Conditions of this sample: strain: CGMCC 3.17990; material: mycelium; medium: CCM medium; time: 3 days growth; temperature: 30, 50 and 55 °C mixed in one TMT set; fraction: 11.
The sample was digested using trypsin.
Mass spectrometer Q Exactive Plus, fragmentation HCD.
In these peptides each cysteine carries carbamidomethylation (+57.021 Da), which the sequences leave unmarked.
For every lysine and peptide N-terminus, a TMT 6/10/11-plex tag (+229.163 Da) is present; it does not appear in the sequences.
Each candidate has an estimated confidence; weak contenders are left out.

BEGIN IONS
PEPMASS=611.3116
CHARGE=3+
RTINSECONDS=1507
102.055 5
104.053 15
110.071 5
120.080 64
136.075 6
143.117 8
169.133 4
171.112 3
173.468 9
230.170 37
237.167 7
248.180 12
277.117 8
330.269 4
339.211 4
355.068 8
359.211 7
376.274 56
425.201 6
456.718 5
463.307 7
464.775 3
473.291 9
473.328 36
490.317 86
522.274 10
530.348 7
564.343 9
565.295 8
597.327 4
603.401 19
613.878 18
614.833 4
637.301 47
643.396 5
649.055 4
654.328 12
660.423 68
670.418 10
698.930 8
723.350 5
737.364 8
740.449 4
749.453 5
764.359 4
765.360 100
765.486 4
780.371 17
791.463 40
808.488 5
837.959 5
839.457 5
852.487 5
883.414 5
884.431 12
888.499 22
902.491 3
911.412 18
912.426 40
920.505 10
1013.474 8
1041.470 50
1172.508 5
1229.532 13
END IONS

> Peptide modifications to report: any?
None to report.

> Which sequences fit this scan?
1) EYDQFEMGLNK [0.99]

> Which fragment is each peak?
- y1, 376.274
- y2, 490.317
- y3, 603.401
- y4, 660.423
- y5, 791.463
- y6, 920.505
- y10^2, 737.364
- b1, 359.211
- b2, 522.274
- b3, 637.301
- b4, 765.360
- b5, 912.426
- b6, 1041.470
- b7, 1172.508
- b8, 1229.532
- y2-NH3, 473.291
- y4-NH3, 643.396
- y6-H2O, 902.491
- a5, 884.431
- a6, 1013.474
- int GL-CO, 143.117
- int GL, 171.112
- int FE, 277.117
- Imm-E, 102.055
- Imm-M, 104.053
- Imm-F, 120.080
- Imm-Y, 136.075
- intact tag, 230.170

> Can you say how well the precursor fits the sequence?
Since the calculated m/z is 611.3149, the error works out to -5.3 ppm.